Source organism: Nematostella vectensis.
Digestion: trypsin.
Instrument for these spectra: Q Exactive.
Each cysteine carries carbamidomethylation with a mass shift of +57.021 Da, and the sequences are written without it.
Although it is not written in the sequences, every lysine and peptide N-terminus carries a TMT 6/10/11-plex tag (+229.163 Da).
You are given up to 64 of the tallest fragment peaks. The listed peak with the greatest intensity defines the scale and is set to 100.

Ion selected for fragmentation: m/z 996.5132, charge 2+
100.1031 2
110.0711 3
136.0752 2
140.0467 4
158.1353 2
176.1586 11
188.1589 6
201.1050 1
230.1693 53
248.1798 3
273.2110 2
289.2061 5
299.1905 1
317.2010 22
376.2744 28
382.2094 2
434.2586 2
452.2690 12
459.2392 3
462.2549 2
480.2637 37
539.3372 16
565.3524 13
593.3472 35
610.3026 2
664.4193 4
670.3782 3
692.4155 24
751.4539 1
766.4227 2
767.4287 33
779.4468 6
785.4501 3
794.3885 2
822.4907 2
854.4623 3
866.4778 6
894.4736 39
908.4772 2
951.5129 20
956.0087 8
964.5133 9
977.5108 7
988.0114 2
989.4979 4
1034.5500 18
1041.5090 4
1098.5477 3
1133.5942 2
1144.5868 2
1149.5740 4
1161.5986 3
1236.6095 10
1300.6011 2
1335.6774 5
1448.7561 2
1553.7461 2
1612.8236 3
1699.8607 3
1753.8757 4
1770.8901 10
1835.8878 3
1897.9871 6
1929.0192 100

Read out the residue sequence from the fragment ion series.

With a charge of 2+, the precursor at m/z 996.5132 amounts to 1991.012 Da as a neutral molecule.

y series (read from the C-terminus; start 19.018, water plus a proton):
y1 376.2744: +357.2566 = K(+229.16)
y2 539.3372: +163.0628 = Y
y3 670.3782: +131.0410 = M
y4 767.4287: +97.0505 = P
y5 854.4623: +87.0336 = S
y6 951.5129: +97.0506 = P
y7 1098.5477: +147.0348 = M(+15.99)
y9 1300.6011: +202.0534 = perhaps D + S (order unknown)
MH+ - last y ion: 691.42 = an open gap

From the N-terminus, the b series, with one proton (1.007) as its origin:
b1 317.2010: +316.1937 = S with the terminal +229.16
b2 480.2637: +163.0627 = Y
b3 593.3472: +113.0835 = L/I
b4 692.4155: +99.0683 = V
b5 779.4468: +87.0313 = S
b6 894.4736: +115.0268 = D
b7 1041.5090: +147.0354 = M(+15.99)

The matching peptide is SYIVSDM[+15.9949]PSPMYK; 1991.015 Da is its calculated mass. The masses do not tell L from I, so that choice is not read from the ladders.

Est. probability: 99%
Peaks accounted for:
| m/z | ion |
|---|---|
| 136.0752 | immonium Y |
| 230.1693 | whole tag |
| 289.2061 | a1 |
| 317.2010 | b1 |
| 376.2744 | y1 |
| 452.2690 | a2 |
| 462.2549 | b2-H2O |
| 480.2637 | b2 |
| 539.3372 | y2 |
| 565.3524 | a3 |
| 593.3472 | b3 |
| 664.4193 | a4 |
| 670.3782 | y3 |
| 692.4155 | b4 |
| 751.4539 | a5 |
| 767.4287 | y4 |
| 779.4468 | b5 |
| 854.4623 | y5 |
| 866.4778 | a6 |
| 894.4736 | b6 |
| 951.5129 | y6 |
| 964.5133 | precursor-CH4SO++ |
| 977.5108 | b7-CH4SO |
| 1034.5500 | y7-CH4SO |
| 1041.5090 | b7 |
| 1098.5477 | y7 |
| 1149.5740 | y8-CH4SO |
| 1161.5986 | b9-CH4SO |
| 1236.6095 | y9-CH4SO |
| 1300.6011 | y9 |
| 1335.6774 | y10-CH4SO |
| 1448.7561 | y11-CH4SO |